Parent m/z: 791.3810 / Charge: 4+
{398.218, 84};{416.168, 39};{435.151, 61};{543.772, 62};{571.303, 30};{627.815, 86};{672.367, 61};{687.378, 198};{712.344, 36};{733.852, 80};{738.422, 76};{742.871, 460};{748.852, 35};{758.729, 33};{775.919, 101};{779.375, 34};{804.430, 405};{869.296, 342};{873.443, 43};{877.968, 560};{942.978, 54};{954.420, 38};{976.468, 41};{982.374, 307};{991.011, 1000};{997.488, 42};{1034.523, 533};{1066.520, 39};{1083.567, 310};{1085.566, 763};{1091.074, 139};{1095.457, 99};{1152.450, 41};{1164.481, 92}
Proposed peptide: RGS[Phospho]MNNELLSPEFGPVRDPLADGVEGLGR
Estimated confidence: highly likely
Other contenders: none
Elemental formula: C131H213N40O47PS
Precursor mass error: -0.5 ppm
Intensity explained: 67%
Cleavages seen: 10 of 28
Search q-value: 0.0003
Protein match: Membrane-associated phosphatidylinositol transfer protein 1 (PITPNM1, O00562)
Location: 591-619
Measured neutral mass: 3161.495 Da
Order taken from the database: R1-E7, P11-E12, P15-D18, P19-L20, A21-D22, G23-R29
Peak labels:
{398.218, 84} [unknown];{416.168, 39} [unknown];{435.151, 61} [b7++];{543.772, 62} [unknown];{571.303, 30} [unknown];{627.815, 86} [unknown];{672.367, 61} [unknown];{687.378, 198} [y7];{712.344, 36} [unknown];{733.852, 80} [unknown];{738.422, 76} [unknown];{742.871, 460} [unknown];{748.852, 35} [unknown];{758.729, 33} [unknown];{775.919, 101} [y15++];{779.375, 34} [unknown];{804.430, 405} [y16++];{869.296, 342} [b7];{873.443, 43} [y9];{877.968, 560} [y17++];{942.978, 54} [unknown];{954.420, 38} [unknown];{976.468, 41} [unknown];{982.374, 307} [b8];{991.011, 1000} [y19++];{997.488, 42} [b9-H3PO4];{1034.523, 533} [y20++];{1066.520, 39} [unknown];{1083.567, 310} [y11];{1085.566, 763} [unknown];{1091.074, 139} [y21++];{1095.457, 99} [b9];{1152.450, 41} [unknown];{1164.481, 92} [b10-H2O]

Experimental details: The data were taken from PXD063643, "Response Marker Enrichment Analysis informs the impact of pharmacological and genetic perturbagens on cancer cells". Organism(s): Homo sapiens. The protease here was trypsin. Recorded on Q Exactive.